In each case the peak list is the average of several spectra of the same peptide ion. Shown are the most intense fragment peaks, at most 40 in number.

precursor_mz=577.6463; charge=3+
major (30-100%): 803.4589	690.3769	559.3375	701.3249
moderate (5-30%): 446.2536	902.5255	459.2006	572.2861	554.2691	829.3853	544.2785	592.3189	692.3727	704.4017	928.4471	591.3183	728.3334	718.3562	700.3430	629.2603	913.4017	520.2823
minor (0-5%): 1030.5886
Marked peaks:
m/z 446.2536: y4
m/z 459.2006: b4
m/z 554.2691: b5-H2O
m/z 559.3375: y5
m/z 572.2861: b5
m/z 690.3769: y6
m/z 692.3727: y12-H2O++
m/z 701.3249: b6
m/z 803.4589: y7
m/z 829.3853: b7
m/z 902.5255: y8
m/z 928.4471: b8
m/z 1030.5886: y9
Ranking:
#1 SLEELEQVLMLGIEK (99%)
PTMs: none
Formula: C76H131N17O26S
Calculated monoisotopic mass: 1729.9172 Da
Intensity explained: 81%
Backbone bonds with an ion: 8 of 14
Residues whose order the peaks leave open: S1-E4, G12-K15

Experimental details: Sample species: Zea mays. For these spectra the fragmentation method was CID.